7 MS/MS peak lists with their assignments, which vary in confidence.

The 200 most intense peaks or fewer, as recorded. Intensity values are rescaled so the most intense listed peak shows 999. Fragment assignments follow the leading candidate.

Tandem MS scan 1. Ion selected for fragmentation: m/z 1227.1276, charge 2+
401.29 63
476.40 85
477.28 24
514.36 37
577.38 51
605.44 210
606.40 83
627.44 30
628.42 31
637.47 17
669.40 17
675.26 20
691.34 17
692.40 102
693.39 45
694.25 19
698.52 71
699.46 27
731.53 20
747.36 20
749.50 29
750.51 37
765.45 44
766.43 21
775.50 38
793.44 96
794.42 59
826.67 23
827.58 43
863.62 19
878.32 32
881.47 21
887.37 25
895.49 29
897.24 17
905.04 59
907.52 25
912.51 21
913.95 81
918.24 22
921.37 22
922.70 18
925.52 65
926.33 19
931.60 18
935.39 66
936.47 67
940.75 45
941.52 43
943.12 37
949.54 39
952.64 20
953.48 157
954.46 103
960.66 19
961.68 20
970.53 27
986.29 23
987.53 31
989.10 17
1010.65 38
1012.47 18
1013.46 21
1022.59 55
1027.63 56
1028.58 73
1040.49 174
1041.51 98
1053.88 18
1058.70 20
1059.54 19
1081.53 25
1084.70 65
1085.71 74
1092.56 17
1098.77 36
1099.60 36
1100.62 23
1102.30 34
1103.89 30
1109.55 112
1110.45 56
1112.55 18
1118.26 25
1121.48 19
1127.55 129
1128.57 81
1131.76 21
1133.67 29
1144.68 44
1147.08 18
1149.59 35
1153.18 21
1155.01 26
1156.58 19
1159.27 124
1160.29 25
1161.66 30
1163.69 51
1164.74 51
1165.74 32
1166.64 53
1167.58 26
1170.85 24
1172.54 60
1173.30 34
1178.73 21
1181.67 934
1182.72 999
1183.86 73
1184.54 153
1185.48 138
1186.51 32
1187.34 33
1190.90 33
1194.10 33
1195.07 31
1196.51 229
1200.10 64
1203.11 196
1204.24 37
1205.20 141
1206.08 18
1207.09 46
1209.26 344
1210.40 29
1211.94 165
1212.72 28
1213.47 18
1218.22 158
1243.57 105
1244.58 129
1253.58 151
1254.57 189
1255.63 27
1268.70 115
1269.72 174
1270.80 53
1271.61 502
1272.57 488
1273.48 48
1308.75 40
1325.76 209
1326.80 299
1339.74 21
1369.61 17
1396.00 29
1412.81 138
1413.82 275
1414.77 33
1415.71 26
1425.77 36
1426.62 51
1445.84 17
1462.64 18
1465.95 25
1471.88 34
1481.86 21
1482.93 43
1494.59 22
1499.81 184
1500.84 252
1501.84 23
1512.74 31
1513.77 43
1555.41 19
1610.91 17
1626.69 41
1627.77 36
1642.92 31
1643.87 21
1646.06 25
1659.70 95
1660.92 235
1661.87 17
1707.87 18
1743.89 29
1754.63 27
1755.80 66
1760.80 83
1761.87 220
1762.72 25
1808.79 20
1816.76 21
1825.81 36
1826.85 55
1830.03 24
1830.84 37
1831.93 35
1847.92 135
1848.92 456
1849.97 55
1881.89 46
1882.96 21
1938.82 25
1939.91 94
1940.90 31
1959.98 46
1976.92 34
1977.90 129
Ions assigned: y3 (401.29); y4 (514.36); y5 (627.44); y6 (698.52); y7 (827.58); y9 (1028.58); y10 (1085.71); y11 (1182.72); y12 (1269.72); y13 (1326.80); y14 (1413.82); y15 (1500.84); y16 (1660.92); y17 (1761.87); y18 (1848.92); y19 (1977.90); b2 (476.40); b3 (605.44); b4 (692.40); b5 (793.44); b6 (953.48); b7 (1040.49); b8 (1127.55); b9 (1184.54); b10 (1271.61); b12 (1425.77); b13 (1512.74); b14 (1626.69); b15 (1755.80); b16 (1826.85); b17 (1939.91); y9-18 (1010.65); y13-18 (1308.75); y16-18 (1642.92); y17-18 (1743.89); y19-18 (1959.98); b5-18 (775.50); b6-18 (935.39); b7-18 (1022.59); b8-18 (1109.55); b9-18 (1166.64); b10-18 (1253.58); b16-18 (1808.79); a3 (577.38); a5 (765.45); a6 (925.52); a10 (1243.57); parent-18(2+) (1218.22); b2 isotope (477.28); b3 isotope (606.40); b4 isotope (693.39); y6 isotope (699.46); b5 isotope (794.42); b6 isotope (954.46); b7 isotope (1041.51); b8-18 isotope (1110.45); b8 isotope (1128.57); y11 isotope (1183.86); b9 isotope (1185.48); y12 isotope (1270.80); b10 isotope (1272.57); y14 isotope (1414.77); y15 isotope (1501.84); b14 isotope (1627.77); y16 isotope (1661.87); y17 isotope (1762.72); y18 isotope (1849.97); b17 isotope (1940.90)
Leading candidate: (+229.16)-VFESTC(+57.02)SSGSPGSNQ(+0.98)ALLLLR
P(correct): 0.85
Close rivals: (+229.16)-VFESTC(+57.02)SSGSPGSN(+0.98)QALLLLR (0.05)

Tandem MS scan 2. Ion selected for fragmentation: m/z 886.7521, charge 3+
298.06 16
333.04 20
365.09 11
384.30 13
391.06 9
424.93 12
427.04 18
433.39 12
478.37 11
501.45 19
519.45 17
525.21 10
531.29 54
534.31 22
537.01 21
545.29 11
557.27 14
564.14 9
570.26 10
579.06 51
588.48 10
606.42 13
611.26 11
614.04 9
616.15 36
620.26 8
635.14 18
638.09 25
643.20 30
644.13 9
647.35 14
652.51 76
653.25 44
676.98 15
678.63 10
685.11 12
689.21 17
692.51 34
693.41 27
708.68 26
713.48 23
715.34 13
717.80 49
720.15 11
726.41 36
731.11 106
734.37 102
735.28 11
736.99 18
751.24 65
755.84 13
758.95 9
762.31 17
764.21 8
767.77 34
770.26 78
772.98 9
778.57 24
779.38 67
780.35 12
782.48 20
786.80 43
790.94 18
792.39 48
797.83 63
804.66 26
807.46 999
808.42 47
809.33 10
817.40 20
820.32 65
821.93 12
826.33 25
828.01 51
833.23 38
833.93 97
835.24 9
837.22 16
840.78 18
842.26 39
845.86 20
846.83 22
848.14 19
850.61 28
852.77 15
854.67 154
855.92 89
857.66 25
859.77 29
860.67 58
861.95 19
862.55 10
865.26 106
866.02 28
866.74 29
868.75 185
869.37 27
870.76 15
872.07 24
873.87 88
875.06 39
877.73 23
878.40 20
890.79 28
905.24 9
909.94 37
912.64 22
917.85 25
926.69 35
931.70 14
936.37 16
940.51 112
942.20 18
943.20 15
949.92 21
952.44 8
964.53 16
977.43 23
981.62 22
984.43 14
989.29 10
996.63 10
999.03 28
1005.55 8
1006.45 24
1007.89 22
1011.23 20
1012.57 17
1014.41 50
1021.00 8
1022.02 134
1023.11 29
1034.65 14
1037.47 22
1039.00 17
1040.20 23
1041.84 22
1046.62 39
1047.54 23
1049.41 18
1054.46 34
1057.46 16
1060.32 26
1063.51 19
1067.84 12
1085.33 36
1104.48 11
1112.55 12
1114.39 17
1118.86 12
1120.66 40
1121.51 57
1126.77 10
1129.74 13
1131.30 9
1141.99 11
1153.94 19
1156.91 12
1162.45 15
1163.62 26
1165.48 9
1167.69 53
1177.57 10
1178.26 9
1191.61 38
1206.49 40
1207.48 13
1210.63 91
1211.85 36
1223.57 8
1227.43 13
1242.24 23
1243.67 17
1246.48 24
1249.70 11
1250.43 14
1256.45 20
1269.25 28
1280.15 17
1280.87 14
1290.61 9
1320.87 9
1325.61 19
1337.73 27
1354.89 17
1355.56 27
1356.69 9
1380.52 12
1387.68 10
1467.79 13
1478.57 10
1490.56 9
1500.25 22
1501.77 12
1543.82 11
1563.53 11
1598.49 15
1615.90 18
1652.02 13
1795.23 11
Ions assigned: y3 (333.04); y7 (779.38); y8 (878.40); y9 (1006.45); y11 (1120.66); y12 (1191.61); b11(2+) (797.83); b12(2+) (826.33); b20(2+) (1242.24); y7 isotope (780.35)
Leading candidate: (+229.16)-TRENEC(+57.02)HFYAGGQVYPGEASR picked at isotope +1
P(correct): 0.85
Close rivals: other (0.15)

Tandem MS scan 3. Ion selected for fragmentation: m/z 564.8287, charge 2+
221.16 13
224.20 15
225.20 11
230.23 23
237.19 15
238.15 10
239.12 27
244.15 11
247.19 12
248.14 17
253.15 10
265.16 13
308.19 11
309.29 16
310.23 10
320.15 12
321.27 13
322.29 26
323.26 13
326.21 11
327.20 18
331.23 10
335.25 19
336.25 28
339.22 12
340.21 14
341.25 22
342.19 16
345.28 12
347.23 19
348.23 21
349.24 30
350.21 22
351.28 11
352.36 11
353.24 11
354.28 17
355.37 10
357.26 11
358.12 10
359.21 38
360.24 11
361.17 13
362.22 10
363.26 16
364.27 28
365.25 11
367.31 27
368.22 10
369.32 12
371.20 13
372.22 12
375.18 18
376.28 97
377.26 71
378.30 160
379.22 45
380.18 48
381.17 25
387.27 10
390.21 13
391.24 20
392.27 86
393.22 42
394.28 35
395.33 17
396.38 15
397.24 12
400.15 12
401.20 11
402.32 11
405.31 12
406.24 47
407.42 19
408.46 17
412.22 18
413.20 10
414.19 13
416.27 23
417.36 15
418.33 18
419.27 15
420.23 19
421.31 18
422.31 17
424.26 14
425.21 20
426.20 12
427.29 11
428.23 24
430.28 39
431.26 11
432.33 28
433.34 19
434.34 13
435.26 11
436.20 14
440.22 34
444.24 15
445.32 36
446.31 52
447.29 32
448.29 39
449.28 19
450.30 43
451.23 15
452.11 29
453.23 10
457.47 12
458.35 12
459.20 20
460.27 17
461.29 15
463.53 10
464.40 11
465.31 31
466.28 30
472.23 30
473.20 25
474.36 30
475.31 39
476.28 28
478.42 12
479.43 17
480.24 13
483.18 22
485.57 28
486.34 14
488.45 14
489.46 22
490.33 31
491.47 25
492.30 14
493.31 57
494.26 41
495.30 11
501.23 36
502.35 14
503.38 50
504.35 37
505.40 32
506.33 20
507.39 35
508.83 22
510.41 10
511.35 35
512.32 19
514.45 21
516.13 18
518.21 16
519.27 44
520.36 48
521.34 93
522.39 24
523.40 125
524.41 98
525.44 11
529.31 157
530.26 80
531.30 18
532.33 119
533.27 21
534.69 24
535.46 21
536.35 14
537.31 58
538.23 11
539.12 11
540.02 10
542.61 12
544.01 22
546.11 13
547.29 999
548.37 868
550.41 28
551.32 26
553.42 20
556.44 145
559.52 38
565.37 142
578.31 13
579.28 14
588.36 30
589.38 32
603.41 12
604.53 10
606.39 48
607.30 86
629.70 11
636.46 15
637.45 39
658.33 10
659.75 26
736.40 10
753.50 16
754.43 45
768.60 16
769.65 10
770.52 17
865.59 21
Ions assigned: y1 (376.28); y2 (523.40); b3 (380.18); b4 (493.31); b5 (606.39); b4-18 (475.31); b5-18 (588.36)
Leading candidate: TYDLLFK(+229.16)
P(correct): 0.80
Close rivals: other (0.20)

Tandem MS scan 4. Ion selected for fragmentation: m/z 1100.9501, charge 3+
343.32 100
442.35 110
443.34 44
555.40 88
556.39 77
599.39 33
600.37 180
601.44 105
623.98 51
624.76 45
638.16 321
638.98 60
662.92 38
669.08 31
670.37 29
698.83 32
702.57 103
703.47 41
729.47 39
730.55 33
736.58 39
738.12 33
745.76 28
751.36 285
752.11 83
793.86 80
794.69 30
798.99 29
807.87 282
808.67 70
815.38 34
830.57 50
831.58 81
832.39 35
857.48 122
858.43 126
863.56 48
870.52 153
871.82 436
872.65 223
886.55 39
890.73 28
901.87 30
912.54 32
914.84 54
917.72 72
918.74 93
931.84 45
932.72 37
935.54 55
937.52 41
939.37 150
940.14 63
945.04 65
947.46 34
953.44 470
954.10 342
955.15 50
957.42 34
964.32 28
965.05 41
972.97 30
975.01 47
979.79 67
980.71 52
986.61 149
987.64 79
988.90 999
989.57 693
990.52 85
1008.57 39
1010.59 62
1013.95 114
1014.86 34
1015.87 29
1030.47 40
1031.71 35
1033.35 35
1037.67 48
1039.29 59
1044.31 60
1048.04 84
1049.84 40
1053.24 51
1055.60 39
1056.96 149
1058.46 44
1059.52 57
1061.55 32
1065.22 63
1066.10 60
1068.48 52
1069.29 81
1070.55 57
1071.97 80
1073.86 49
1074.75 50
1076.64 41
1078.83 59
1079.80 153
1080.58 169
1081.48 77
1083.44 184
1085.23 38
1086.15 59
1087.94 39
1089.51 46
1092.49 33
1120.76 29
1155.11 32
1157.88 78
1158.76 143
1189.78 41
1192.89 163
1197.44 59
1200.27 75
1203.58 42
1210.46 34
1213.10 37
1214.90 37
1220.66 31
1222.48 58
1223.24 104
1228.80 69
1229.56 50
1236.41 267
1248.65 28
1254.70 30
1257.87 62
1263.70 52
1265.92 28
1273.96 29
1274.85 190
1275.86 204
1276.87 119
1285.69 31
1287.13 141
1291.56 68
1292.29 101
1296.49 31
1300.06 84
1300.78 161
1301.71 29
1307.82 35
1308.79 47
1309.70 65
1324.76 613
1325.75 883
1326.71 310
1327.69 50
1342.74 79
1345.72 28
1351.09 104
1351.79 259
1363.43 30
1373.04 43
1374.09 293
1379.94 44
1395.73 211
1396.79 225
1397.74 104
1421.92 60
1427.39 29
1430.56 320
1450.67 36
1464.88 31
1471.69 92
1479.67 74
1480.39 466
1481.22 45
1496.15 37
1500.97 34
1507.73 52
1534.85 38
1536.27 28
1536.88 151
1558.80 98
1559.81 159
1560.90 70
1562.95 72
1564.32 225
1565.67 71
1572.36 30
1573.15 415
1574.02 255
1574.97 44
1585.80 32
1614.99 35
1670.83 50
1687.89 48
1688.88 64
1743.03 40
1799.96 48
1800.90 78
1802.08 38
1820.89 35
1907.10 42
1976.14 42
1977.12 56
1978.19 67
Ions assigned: y5 (600.37); y6 (729.47); y7 (857.48); y8 (986.61); y11 (1324.76); y12 (1395.73); y13 (1558.80); y14 (1687.89); y15 (1800.90); y17(2+) (1013.95); y18(2+) (1192.89); y19(2+) (1236.41); y20(2+) (1300.06); y21(2+) (1374.09); y22(2+) (1430.56); b1 (343.32); b2 (442.35); b3 (555.40); b4 (702.57); b5 (830.57); b6 (917.72); b7 (1274.85); b7(2+) (638.16); b9 (1500.97); b9(2+) (751.36); b10(2+) (807.87); b11 (1743.03); b11(2+) (871.82); b12(2+) (953.44); b13 (1977.12); b13(2+) (988.90); b18(2+) (1287.13); b19(2+) (1351.09); b23(2+) (1564.32); b2 isotope (443.34); b4 isotope (703.47); y8 isotope (987.64); y12 isotope (1396.79); y15 isotope (1802.08); b13 isotope (1978.19)
Leading candidate: (+229.16)-IVIFQSK(+229.16)PEIQ(+0.98)YAPQLEQEPTNLR
P(correct): 0.45
Close rivals: (+229.16)-IVIFQ(+0.98)SK(+229.16)PEIQYAPQLEQEPTNLR (0.20); (+229.16)-IVIFQSK(+229.16)PEIQYAPQ(+0.98)LEQEPTNLR (0.10); (+229.16)-IVIFQSK(+229.16)PEIQYAPQLEQ(+0.98)EPTNLR (0.10)

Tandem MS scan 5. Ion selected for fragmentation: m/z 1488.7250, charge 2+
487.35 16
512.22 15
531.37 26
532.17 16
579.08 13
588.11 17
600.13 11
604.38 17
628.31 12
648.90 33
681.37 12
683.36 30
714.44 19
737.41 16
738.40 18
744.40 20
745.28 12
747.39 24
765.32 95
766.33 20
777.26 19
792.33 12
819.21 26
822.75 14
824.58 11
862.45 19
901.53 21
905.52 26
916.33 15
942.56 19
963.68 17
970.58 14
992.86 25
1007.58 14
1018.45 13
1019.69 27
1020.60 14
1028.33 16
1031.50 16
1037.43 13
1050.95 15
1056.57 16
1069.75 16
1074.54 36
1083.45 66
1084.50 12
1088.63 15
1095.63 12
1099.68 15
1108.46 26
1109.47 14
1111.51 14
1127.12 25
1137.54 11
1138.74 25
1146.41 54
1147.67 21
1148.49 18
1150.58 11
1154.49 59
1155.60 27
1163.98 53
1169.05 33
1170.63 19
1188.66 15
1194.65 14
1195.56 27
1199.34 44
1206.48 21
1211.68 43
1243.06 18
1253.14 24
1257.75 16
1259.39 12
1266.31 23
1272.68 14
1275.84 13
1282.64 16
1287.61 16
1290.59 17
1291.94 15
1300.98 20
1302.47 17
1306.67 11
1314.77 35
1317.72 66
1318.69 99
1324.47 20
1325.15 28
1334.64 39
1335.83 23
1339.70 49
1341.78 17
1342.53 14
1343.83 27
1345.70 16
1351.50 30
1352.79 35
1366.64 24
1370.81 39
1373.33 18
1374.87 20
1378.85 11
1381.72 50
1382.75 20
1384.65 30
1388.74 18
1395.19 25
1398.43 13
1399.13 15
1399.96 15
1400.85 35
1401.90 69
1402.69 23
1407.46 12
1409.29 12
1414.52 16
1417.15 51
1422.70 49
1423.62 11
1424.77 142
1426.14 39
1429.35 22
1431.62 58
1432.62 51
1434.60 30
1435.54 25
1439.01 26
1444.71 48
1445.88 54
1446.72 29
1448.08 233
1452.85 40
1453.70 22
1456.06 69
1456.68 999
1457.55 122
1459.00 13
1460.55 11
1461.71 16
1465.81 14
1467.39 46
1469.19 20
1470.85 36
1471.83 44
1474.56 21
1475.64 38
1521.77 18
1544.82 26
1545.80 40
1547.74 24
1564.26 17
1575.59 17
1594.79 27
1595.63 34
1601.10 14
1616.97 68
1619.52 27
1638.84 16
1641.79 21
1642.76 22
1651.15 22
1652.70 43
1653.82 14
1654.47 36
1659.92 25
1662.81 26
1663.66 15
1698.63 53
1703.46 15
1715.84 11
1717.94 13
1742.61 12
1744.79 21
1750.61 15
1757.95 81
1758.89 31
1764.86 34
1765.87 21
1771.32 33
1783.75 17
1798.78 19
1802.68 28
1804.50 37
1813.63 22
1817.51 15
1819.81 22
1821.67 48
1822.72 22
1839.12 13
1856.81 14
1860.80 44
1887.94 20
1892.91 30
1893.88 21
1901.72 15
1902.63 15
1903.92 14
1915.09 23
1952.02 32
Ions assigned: y8 (1083.45); y9 (1211.68); y11 (1381.72); y12 (1544.82); b2 (531.37); b4 (765.32); b7 (1154.49); b9 (1431.62); b10 (1594.79); b12 (1764.86); b13 (1892.91); y13-17 (1641.79); b4-18 (747.39); b4 isotope (766.33); y8 isotope (1084.50); b7 isotope (1155.60); y11 isotope (1382.75); b9 isotope (1432.62); y13-17 isotope (1642.76); b12 isotope (1765.87); b13 isotope (1893.88)
Leading candidate: (+229.16)-DWSFPYEYNYGLQGGM(+15.99)AFLDK(+229.16) picked at isotope +1
P(correct): 0.60
Close rivals: (+229.16)-DWSFPYEYN(+0.98)YGLQGGM(+15.99)AFLDK(+229.16) (0.30)

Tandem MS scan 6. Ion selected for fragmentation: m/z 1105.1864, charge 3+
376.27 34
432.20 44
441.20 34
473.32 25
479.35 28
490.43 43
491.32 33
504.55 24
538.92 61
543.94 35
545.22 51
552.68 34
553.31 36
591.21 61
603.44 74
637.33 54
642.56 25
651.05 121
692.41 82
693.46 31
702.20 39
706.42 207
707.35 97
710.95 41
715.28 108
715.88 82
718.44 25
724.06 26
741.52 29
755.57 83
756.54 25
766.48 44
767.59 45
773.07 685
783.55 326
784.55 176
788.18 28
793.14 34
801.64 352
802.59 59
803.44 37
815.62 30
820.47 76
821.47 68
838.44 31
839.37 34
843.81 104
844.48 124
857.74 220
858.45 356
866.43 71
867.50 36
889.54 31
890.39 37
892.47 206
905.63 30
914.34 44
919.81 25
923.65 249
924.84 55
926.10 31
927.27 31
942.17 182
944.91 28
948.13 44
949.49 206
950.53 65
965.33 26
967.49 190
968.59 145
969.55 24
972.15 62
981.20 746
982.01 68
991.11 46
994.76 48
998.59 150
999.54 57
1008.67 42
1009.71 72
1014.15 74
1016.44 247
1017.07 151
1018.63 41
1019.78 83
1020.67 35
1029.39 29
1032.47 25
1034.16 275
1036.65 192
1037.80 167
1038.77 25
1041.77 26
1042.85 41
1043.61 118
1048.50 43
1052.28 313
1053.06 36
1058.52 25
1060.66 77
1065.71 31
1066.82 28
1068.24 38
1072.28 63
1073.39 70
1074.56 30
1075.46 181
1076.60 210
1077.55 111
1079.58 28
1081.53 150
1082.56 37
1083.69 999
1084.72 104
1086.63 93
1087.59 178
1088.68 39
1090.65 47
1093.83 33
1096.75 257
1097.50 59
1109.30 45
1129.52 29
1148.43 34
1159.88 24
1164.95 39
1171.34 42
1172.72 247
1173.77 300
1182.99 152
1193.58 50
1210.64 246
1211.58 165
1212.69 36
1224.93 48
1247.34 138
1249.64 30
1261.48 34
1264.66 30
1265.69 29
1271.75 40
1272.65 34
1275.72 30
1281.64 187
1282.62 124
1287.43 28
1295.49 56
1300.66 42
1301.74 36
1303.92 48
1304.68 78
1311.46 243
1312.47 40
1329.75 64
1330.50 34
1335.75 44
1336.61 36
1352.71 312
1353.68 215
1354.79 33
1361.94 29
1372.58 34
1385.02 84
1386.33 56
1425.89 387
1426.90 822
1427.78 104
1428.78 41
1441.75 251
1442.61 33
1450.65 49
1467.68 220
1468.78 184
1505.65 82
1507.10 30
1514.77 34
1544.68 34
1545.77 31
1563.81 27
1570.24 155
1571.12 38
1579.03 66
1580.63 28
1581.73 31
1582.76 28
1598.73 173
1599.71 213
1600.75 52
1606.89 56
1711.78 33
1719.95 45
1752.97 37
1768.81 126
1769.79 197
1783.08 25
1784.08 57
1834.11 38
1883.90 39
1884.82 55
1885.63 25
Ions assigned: y3 (432.20); y5 (692.41); y6 (820.47); y7 (949.49); y13 (1599.71); y15 (1769.79); y16 (1884.82); b4 (706.42); b5 (866.43); b6 (967.49); b9 (1300.66); b9(2+) (651.05); b10(2+) (715.28); b11 (1544.68); b11(2+) (773.07); b12(2+) (801.64); b14(2+) (923.65); b15(2+) (981.20); b16(2+) (1016.44); b17(2+) (1052.28); b19(2+) (1182.99); b21(2+) (1311.46); b22(2+) (1385.02); b23(2+) (1441.75); b24(2+) (1505.65); b25(2+) (1570.24); y17-18(2+) (998.59); b7-18 (1086.63); a7 (1076.60); y8 or y19-18(2+) (1096.75); y5 isotope (693.46); b4 isotope (707.35); b5 isotope (867.50); y7 isotope (950.53); b6 isotope (968.59); b9 isotope (1301.74); b11 isotope (1545.77); y13 isotope (1600.75); y16 isotope (1885.63)
Leading candidate: (+229.16)-FTLDC(+57.02)THPVEDGIMDAAN(+0.98)FEQFLQER
P(correct): 0.35
Close rivals: (+229.16)-FTLDC(+57.02)THPVEDGIMDAANFEQ(+0.98)FLQER (0.10); other (0.55)

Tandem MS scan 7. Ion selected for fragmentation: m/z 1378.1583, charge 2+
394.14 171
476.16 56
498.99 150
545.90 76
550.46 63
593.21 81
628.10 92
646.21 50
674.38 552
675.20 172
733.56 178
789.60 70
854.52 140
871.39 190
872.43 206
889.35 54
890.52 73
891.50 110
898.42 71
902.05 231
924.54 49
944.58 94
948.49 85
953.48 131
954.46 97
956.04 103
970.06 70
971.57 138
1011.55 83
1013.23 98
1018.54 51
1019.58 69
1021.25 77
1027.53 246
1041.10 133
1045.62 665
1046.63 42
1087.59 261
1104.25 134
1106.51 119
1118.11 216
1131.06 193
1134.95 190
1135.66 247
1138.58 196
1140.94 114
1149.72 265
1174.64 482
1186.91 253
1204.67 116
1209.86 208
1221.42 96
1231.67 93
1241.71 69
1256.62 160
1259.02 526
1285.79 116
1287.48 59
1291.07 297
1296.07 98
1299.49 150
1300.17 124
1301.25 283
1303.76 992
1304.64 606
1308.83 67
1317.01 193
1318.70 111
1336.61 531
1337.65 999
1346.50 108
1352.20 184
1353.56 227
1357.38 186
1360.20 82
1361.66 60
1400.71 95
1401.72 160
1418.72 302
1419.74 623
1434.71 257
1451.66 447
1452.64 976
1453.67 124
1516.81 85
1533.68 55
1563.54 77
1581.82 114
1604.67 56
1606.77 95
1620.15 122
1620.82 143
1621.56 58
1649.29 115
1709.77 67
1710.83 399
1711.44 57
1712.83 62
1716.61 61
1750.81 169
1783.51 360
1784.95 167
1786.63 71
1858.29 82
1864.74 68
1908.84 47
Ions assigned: y4 (476.16); y6 (948.49); y7 (1045.62); y8 (1174.64); y9 (1303.76); y10 (1418.72); y11 (1533.68); y12 (1620.82); y16(2+) (1041.10); b4 (674.38); b6 (872.43); b7 (971.57); b10 (1336.61); b11 (1451.66); b13 (1709.77); y10-18 (1400.71); y10-17 (1401.72); b6-18 (854.52); b7-18 (953.48); b10-18 (1318.70); a4 (646.21); a8 (1106.51); b4 isotope (675.20); b7-18 isotope (954.46); y7 isotope (1046.63); y9 isotope (1304.64)
Leading candidate: (+229.16)-EGEEPTVYSDDEEPK(+229.16)DETAR picked at isotope +1
P(correct): 0.99

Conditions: Sampled organism(s): Mus musculus. The protease used was trypsin. Method used for fragmentation: CID. Fragment m/z values are accurate only to about 0.5.